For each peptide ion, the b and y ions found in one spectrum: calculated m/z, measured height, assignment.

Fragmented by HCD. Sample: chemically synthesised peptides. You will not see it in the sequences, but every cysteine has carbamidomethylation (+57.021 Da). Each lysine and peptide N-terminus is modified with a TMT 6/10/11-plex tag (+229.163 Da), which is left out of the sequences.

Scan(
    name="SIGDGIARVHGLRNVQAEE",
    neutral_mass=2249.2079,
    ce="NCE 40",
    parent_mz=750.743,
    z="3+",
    msms=[(148.060, 29, "y1"), (317.202, 46, "b1"), (430.286, 20, "b2"), (487.308, 14, "b3"), (500.293, 22, "b8^2+"), (549.827, 7, "b9^2+"), (602.335, 100, "b4"), (618.357, 18, "b10^2+"), (646.867, 24, "b11^2+"), (659.356, 61, "b5"), (703.409, 17, "b12^2+"), (772.440, 25, "b6"), (824.948, 77, "y15^2+"), (843.477, 12, "b7"), (910.972, 10, "y17^2+"), (1015.517, 23, "y9"), (1152.576, 23, "y10"), (1251.644, 10, "y11")]
)

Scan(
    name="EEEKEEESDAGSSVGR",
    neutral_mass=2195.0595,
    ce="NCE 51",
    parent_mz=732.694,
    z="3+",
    msms=[(175.119, 88, "y1"), (232.140, 24, "y2"), (359.213, 56, "b1"), (418.241, 14, "y4"), (487.782, 14, "b4^2+"), (488.255, 53, "b2"), (505.273, 10, "y5"), (552.303, 17, "b5^2+"), (562.294, 15, "y6"), (616.824, 17, "b6^2+"), (617.298, 44, "b3"), (633.331, 100, "y7"), (681.345, 10, "b7^2+"), (724.862, 3, "b8^2+"), (748.358, 6, "y8"), (782.375, 30, "b9^2+"), (817.893, 2, "b10^2+"), (835.390, 11, "y9"), (964.433, 5, "y10"), (1093.476, 4, "y11"), (1222.518, 2, "y12")]
)

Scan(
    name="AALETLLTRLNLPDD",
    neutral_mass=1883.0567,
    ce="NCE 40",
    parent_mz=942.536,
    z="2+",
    msms=[(249.072, 7, "y2"), (301.207, 97, "b1"), (346.124, 56, "y3"), (372.244, 100, "b2"), (459.209, 6, "y4"), (485.328, 44, "b3"), (599.871, 16, "b9^2+"), (614.371, 53, "b4"), (656.414, 5, "b10^2+"), (713.435, 32, "b11^2+"), (715.419, 58, "b5"), (769.977, 9, "b12^2+"), (818.503, 3, "b13^2+"), (828.503, 56, "b6"), (842.437, 4, "y7"), (876.017, 17, "b14^2+"), (941.587, 29, "b7"), (943.484, 8, "y8"), (1042.635, 8, "b8"), (1056.568, 10, "y9"), (1169.652, 10, "y10"), (1270.700, 20, "y11"), (1399.743, 8, "y12"), (1425.863, 2, "b11"), (1512.827, 8, "y13"), (1583.864, 10, "y14")]
)